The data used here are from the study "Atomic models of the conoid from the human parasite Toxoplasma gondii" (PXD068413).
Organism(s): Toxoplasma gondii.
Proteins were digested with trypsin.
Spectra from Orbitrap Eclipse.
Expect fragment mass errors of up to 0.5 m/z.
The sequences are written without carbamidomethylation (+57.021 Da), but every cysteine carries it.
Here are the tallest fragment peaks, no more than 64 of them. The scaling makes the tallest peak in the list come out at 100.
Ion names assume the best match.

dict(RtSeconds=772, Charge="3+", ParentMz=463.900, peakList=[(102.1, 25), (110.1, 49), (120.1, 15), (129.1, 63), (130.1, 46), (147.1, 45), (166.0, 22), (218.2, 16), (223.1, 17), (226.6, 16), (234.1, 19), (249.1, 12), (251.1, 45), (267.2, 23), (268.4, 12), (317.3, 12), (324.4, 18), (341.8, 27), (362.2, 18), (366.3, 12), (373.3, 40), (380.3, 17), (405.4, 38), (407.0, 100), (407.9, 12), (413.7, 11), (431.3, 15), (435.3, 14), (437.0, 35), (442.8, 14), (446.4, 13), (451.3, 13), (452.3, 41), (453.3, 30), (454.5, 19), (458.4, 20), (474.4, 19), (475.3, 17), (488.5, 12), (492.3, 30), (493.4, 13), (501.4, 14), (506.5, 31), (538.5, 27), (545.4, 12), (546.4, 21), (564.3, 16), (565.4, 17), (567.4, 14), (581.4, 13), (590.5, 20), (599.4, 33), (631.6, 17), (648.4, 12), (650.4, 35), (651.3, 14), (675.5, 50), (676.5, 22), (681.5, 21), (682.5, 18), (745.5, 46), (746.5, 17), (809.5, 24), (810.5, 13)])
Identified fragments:
  147.1 y_1
  317.3 y_3
  565.4 y_5
  809.5 y_7
  405.4 y_7^2
  538.5 y_9^2
  631.6 y_11^2
  452.3 b_4
  581.4 b_5
  129.1 y_1-H2O
  435.3 b_4-NH3
  564.3 b_5-NH3
  110.1 imm H
  810.5 y_7 isotope
Suggested sequence: KSVHEPM(+15.99)M(+15.99)TGLK (99%)
Elemental formula: C58H100N16O19S2; Calculated monoisotopic mass: 1388.6792 Da; Matched intensity: 25%; Bonds covered: 7 of 11; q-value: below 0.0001; Species: Toxoplasma gondii; Order not fixed by the main ion series: S2-V3, P6-M7, M8-T9, G10-L11